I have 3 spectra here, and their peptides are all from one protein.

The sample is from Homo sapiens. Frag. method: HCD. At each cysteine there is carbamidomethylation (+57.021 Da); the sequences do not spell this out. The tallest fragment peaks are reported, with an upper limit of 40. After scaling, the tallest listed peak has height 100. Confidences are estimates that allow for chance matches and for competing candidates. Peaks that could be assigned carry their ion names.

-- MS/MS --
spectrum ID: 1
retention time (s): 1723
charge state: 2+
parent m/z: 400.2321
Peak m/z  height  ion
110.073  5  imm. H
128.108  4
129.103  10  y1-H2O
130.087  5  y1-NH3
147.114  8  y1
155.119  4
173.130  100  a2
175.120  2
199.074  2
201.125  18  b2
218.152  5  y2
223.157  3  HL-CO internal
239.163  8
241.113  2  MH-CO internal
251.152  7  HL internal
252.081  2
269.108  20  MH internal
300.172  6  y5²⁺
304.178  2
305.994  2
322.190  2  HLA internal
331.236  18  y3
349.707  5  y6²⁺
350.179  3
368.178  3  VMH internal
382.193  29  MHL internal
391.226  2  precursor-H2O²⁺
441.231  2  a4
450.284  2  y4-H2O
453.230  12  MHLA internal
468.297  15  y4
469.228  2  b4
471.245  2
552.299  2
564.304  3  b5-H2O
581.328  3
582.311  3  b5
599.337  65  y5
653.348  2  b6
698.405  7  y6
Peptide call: TVMHLAK
Estimated confidence: 99%
Runners-up: -

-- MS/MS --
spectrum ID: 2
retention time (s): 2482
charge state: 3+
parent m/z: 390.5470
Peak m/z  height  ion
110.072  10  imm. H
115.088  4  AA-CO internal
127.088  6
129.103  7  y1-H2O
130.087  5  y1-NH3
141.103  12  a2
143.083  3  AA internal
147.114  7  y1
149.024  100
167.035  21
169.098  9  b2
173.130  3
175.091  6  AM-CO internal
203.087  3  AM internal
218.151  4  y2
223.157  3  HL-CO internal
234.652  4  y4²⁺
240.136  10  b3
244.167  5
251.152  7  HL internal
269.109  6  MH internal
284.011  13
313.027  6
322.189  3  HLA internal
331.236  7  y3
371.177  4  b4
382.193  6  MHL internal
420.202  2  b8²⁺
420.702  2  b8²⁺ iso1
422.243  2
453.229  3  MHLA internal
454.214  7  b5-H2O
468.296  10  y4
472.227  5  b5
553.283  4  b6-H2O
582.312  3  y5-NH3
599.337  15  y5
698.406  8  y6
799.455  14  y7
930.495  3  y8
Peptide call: PAAMTVMHLAK
Estimated confidence: 99%
Runners-up: -

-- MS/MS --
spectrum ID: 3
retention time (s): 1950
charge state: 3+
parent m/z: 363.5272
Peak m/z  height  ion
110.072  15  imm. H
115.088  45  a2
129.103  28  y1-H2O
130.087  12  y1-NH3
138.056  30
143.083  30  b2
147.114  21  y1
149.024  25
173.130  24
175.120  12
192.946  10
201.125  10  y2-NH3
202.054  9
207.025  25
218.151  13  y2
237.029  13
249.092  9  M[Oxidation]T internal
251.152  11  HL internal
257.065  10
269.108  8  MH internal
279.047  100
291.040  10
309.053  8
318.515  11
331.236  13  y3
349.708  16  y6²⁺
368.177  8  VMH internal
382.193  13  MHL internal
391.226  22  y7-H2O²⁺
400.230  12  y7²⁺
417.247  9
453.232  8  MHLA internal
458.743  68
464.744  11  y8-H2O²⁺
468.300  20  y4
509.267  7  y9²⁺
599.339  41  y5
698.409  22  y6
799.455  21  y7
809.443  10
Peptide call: AAM[Oxidation]TVMHLAK
Estimated confidence: 99%
Runners-up: -

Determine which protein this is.
Polycomb group RING finger protein 2 (PCGF2, P35227).

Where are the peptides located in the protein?
PAAMTVMHLAK (169-179), AAMTVMHLAK (170-179), TVMHLAK (173-179).

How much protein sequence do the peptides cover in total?
11 of 344 residues (3%).